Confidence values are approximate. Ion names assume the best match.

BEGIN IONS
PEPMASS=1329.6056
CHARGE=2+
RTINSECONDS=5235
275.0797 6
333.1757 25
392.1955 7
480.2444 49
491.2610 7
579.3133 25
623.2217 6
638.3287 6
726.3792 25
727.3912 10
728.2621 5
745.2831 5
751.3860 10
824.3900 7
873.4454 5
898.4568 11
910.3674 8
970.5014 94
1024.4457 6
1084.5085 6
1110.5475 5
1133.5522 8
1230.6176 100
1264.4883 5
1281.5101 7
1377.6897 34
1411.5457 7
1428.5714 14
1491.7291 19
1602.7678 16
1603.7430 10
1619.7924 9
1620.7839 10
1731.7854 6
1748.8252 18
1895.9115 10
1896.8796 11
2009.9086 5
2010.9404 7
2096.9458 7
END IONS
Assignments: 333.1757 -> y3 +GEK, 480.2444 -> y4 +F, 579.3133 -> y5 +V, 726.3792 -> y6 +F, 873.4454 -> y7 +F, 970.5014 -> y8 +P, 1133.5522 -> y9 +Y, 1230.6176 -> y10 +P, 1377.6897 -> y11 +F, 1491.7291 -> y12 +N, 1619.7924 -> y13 +Q, 1748.8252 -> y14 +E, 1895.9115 -> y15 +F, 2009.9086 -> y16 +N, 2096.9458 -> y17 +S, 910.3674 -> b8, 1281.5101 -> b11 +EQN, 1428.5714 -> b12 +F, 1602.7678 -> y13-NH3, 1731.7854 -> y14-NH3, 745.2831 -> b7-H2O, 1264.4883 -> b11-NH3, 1411.5457 -> b12-NH3, 275.0797 -> internal NC[+57.0215], 392.1955 -> internal PFF, 491.2610 -> internal PFFV, 638.3287 -> internal PFFVF, 1620.7839 -> y13 isotope
Match: TSVNC[+57.0215]SNFEQNFPYPFFVFGEK [0.99]
Chemical formula: C124H168N28O36S | Precursor mass error: +2.6 ppm | Bond coverage: 15 of 21 | Residues whose order the peaks leave open: T1-C5, G20-K22

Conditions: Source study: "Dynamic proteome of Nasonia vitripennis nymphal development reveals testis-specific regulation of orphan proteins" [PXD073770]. Sample source (organism): Nasonia vitripennis. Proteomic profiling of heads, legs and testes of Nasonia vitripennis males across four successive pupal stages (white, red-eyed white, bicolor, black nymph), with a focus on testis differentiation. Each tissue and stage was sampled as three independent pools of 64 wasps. Proteolysis was carried out with trypsin. Instrument = Q Exactive HF.